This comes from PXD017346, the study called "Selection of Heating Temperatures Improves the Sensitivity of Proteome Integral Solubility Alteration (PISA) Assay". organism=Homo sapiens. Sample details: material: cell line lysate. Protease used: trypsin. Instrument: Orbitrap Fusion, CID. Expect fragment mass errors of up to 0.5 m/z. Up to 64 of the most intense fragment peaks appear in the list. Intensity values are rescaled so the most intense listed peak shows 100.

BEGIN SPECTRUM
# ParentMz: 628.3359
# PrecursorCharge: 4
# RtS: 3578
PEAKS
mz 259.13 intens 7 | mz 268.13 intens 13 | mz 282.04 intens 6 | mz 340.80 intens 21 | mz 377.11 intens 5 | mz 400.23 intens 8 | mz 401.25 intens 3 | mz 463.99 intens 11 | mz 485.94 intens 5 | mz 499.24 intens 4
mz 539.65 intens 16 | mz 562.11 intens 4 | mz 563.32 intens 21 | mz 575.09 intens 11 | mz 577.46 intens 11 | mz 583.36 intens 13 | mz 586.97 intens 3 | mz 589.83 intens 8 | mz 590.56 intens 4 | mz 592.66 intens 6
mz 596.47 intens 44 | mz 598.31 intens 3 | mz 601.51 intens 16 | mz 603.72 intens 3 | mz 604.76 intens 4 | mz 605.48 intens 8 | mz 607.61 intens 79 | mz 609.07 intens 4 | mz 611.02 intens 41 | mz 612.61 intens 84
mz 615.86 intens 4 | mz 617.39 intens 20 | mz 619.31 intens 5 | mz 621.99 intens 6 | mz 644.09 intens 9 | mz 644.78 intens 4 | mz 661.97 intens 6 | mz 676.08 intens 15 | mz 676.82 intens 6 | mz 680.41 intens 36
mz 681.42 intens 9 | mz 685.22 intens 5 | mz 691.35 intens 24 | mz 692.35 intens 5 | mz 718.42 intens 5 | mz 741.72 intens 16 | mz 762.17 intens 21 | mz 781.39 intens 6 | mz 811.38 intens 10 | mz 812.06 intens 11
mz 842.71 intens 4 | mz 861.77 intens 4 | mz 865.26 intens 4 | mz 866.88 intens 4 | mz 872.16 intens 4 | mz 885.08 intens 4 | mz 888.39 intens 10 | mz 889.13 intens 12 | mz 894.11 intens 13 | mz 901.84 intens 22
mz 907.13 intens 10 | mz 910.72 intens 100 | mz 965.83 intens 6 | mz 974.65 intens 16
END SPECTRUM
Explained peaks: 583.36 (y(5)); 680.41 (y(6)); 340.80 (y(6)(2+)); 781.39 (y(7)); 604.76 (y(10)(2+)); 661.97 (y(12)(2+)); 718.42 (y(13)(2+)); 762.17 (y(14)(2+)); 811.38 (y(15)(2+)); 910.72 (y(17)(2+)); 974.65 (y(18)(2+)); 377.11 (b(1)); 563.32 (b(3)); 691.35 (b(4)); 907.13 (b(15)-H2O(2+)); 681.42 (y(6) M+1); 692.35 (b(4) M+1)
Putative peptide: (+229.16)-M(+15.99)SVQPTVSLGGFEITPPVVLR and a calcium ion in place of two protons (+37.947 Da), position not fixed by the fragments
How sure: 90%
Source protein: Nucleophosmin (NPM1, P06748); Position in protein: 81-101; Organism: Homo sapiens; Neutral mass: 2509.314 Da